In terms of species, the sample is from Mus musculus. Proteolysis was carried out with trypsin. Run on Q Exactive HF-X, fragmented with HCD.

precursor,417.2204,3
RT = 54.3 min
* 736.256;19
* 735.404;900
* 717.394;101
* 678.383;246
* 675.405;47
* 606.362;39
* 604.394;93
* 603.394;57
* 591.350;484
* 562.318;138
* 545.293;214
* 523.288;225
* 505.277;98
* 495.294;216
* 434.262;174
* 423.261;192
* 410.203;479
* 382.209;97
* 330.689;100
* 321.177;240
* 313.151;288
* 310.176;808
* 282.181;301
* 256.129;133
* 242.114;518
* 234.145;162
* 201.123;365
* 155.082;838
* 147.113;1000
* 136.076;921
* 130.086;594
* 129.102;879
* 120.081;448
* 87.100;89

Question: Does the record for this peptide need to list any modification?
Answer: Negative.

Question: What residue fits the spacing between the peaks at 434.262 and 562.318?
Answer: It works out to 128.056, which fits glutamine (Q) (residue mass 128.059).

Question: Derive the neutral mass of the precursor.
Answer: Subtract 1.00728 from the m/z and multiply the result by 3: 1248.639 Da.

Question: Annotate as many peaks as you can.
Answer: 147.11 [y1], 129.10 [y1-H2O], 130.09 [y1-NH3], 321.18 [y3], 545.29 [y5-NH3], 434.26 [y4], 234.15 [y2], 562.32 [y5], 675.41 [y6]

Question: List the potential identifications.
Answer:
- QLDSMIQLSSK - very high

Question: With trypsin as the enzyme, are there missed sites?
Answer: Zero missed sites.